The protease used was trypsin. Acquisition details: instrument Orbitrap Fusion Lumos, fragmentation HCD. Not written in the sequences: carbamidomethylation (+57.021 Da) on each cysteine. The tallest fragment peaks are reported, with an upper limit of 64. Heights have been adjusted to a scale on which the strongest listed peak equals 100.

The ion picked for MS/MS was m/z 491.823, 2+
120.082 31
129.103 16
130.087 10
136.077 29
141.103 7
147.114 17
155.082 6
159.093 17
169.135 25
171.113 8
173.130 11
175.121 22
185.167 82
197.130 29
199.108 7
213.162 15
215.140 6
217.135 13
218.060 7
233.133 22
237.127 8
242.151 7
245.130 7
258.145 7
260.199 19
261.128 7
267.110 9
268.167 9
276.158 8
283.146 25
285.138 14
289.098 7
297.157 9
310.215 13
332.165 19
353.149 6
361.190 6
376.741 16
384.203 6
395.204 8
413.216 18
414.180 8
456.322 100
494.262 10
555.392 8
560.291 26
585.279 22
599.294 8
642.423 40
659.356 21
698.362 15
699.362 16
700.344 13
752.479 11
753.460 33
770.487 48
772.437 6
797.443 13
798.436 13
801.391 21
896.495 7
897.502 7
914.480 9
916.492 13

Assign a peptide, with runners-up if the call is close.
{"VIQSVPVIK": "secure, 99%"}

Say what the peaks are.
m/z 147.114: y_1
m/z 260.199: y_2
m/z 456.322: y_4
m/z 555.392: y_5
m/z 642.423: y_6
m/z 770.487: y_7
m/z 213.162: b_2
m/z 129.103: y_1-H2O
m/z 130.087: y_1-NH3
m/z 752.479: y_7-H2O
m/z 753.460: y_7-NH3
m/z 376.741: y_7-H2O^2
m/z 185.167: a_2
m/z 310.215: internal PVI

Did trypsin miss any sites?
Count: 0.

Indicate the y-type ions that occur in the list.
y1, y2, y4, y5, y6 and y7.

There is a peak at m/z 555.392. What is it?
You are looking at y_5 at m/z 555.392, which corresponds to the last 5 residues (VPVIK), charge 1+.